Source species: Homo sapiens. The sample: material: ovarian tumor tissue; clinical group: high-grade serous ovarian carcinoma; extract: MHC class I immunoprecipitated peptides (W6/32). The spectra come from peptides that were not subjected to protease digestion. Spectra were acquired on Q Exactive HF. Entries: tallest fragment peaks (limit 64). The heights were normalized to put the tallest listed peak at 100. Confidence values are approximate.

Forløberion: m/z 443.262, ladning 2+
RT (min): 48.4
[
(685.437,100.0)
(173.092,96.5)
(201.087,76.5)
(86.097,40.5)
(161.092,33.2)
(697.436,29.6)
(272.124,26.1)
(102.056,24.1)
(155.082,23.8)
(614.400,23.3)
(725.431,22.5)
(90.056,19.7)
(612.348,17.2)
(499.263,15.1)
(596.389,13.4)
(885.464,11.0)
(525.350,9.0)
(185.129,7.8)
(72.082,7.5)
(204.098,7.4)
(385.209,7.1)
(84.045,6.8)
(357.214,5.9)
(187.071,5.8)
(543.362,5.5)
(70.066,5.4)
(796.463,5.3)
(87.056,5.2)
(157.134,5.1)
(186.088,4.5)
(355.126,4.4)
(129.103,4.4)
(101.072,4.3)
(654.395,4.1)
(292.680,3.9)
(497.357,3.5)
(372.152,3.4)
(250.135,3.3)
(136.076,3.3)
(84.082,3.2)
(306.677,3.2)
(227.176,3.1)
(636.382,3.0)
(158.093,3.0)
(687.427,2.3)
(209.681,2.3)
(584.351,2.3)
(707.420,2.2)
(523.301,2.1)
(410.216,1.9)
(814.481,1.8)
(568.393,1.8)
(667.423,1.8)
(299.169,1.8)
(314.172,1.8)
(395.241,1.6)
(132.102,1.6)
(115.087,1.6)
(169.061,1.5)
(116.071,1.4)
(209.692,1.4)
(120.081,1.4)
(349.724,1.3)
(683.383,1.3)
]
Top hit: AEAARILAA [0.99]
Modified residues: none | Elemental formula: C38H68N12O12 | Calculated mass: 884.5080 Da | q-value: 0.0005 | Neutral mass: 884.509 Da
Matched peaks: imm E-H2O 84.045 | imm L/I 86.097 | y1 90.056 | imm E 102.056 | LA-CO internal 157.134 | y2 161.092 | a2 173.092 | LA internal 185.129 | b2 201.087 | IL internal 227.176 | b5^2+ 250.135 | b3 272.124 | b6^2+ 306.677 | b5 499.263 | y5 543.362 | a6 584.351 | b6 612.348 | y6 614.400 | y7 685.437 | a7 697.436 | b7-H2O 707.420 | b7 725.431 | b8 796.463 | y8 814.481